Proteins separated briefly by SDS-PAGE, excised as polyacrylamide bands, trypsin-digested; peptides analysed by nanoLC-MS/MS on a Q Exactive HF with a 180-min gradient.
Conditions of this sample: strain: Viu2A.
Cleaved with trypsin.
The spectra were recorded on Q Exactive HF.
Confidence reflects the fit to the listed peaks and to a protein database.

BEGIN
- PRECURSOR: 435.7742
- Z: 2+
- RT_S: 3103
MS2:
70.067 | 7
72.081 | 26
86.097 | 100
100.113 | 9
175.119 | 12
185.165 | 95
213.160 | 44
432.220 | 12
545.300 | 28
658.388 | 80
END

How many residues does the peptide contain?
Residues: 7.

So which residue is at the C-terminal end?
Arginine (R).

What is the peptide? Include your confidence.
LVLIQER (0.99)

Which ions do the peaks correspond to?
y1+ 175.119, y3+ 432.220, y4+ 545.300, y5+ 658.388, b2+ 213.160, a2+ 185.165, immonium V 72.081, immonium L/I 86.097

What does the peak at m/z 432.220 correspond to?
Ion y3+ is the peak at m/z 432.220: the last 3 residues (QER), charge 1+.

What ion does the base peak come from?
Assignment for m/z 86.097: immonium L/I, i.e. the immonium ion of leucine or isoleucine.